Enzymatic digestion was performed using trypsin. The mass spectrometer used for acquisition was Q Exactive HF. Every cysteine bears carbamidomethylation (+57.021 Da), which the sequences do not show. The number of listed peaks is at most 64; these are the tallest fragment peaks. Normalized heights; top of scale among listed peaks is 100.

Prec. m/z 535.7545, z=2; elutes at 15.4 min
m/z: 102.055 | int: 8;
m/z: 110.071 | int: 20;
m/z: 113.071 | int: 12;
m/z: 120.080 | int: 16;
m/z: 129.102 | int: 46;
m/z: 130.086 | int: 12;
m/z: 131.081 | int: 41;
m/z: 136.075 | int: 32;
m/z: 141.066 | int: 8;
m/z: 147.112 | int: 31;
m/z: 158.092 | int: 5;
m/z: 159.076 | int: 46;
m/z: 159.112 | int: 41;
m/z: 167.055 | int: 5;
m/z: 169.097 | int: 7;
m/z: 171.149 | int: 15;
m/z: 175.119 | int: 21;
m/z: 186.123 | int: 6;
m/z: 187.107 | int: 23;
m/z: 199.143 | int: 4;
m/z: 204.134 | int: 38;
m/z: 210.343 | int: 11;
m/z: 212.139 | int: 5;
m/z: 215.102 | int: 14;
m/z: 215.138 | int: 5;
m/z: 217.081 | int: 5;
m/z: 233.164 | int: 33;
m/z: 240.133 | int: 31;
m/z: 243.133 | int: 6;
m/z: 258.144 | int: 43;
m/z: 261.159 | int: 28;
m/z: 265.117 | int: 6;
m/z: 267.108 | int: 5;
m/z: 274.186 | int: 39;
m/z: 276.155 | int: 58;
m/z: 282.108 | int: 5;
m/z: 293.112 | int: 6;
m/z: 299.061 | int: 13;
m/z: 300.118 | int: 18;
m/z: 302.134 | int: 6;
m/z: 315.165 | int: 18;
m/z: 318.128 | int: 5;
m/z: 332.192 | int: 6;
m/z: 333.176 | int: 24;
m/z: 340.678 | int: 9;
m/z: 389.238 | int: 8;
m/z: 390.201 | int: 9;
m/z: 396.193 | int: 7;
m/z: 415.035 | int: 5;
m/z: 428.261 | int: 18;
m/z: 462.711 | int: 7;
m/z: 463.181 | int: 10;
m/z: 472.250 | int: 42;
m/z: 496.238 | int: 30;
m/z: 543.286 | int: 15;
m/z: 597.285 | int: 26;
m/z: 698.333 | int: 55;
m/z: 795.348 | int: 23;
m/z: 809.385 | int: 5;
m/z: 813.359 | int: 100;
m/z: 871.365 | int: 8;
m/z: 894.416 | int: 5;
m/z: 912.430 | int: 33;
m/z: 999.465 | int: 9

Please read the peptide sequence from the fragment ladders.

Precursor at m/z 535.7545 and 2+, hence neutral mass 1069.494 Da.

y series, read from the C-terminus, beginning at water plus a proton (19.018):
y1 147.112: +128.094 = K
y2 204.134: +57.022 = G
y3 333.176: +129.042 = E
y4 496.238: +163.062 = Y
y5 597.285: +101.047 = T
y6 698.333: +101.048 = T
y7 813.359: +115.026 = D
y8 912.430: +99.071 = V
y9 999.465: +87.035 = S
From the final y ion to the whole peptide (MH+): 71.04 = A

We read the b series from the N-terminus, starting from a proton (1.007):
b2 159.076: +158.069 = a gap that could be A + S, or G + T
b3 258.144: +99.068 = V

The peptide in the match is ASVDTTYEGK, at 1069.493 Da by calculation.

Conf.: confident, 99%
Identified fragments:
- imm E, 102.055
- y1-18, 129.102
- y1-17, 130.086
- a2, 131.081
- imm Y, 136.075
- b2-18, 141.066
- y1, 147.112
- b2, 159.076
- y2-18, 186.123
- y2-17, 187.107
- y2, 204.134
- internal-VD, 215.102
- internal-DT, 217.081
- b3-18, 240.133
- b3, 258.144
- internal-TY, 265.117
- internal-YE, 293.112
- internal-DTT-18, 300.118
- internal-SVD, 302.134
- y3-18, 315.165
- internal-DTT, 318.128
- y3, 333.176
- y4, 496.238
- y5, 597.285
- y6, 698.333
- y7-18, 795.348
- y7, 813.359
- y8-18, 894.416
- y8, 912.430
- y9, 999.465